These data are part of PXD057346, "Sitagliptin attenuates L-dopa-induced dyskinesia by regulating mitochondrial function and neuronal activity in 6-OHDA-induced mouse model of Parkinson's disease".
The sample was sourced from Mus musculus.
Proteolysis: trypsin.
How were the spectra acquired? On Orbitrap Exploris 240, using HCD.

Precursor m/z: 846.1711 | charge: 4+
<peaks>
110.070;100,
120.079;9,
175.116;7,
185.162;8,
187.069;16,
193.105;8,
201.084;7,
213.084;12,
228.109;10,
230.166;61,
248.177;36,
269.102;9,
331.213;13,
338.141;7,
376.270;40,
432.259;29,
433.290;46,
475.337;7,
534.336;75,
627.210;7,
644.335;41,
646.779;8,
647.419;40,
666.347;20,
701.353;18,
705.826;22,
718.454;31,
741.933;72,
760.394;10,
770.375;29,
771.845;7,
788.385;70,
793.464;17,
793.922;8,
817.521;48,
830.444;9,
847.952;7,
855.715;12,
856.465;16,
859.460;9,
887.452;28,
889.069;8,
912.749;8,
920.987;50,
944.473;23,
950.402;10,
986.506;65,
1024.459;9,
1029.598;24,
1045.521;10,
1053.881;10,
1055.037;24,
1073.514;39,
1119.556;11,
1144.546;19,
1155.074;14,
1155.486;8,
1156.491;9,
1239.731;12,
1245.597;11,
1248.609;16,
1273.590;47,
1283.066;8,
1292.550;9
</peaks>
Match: (tmt)-TTPDGSVGEAEHMENDSRPLPDVALTGK(tmt), probability 99%
Cleavages seen: 22 of 27 | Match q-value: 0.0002 | From protein: Protocadherin 7 (Pcdh7, A0A0A6YY83) | Species: Mus musculus | Neutral mass: 3380.655 Da
Labelled peaks:
110.07 imm H
187.07 internal-GE
201.08 internal-EA
213.08 internal-PD
230.17 intact tag
269.10 internal-HM
331.21 b1
338.14 internal-AEH
376.27 y1
432.26 b2
433.29 y2
534.34 y3
644.34 b4
647.42 y4
701.35 b5
705.83 b12++
718.45 y5
741.93 y12++
760.39 a6
770.38 b6-H2O
788.39 b6
817.52 y6
847.95 y14-NH3++
855.72 b22+++
856.47 y14++
859.46 a7
887.45 b7
920.99 y15++
944.47 b8
950.40 b16++
986.51 y16++
1029.60 y8
1045.52 a9
1055.04 y17++
1073.51 b9
1119.56 y18++
1144.55 b10
1155.07 y19++
1239.73 y10
1245.60 a11
1273.59 b11
1283.07 b22++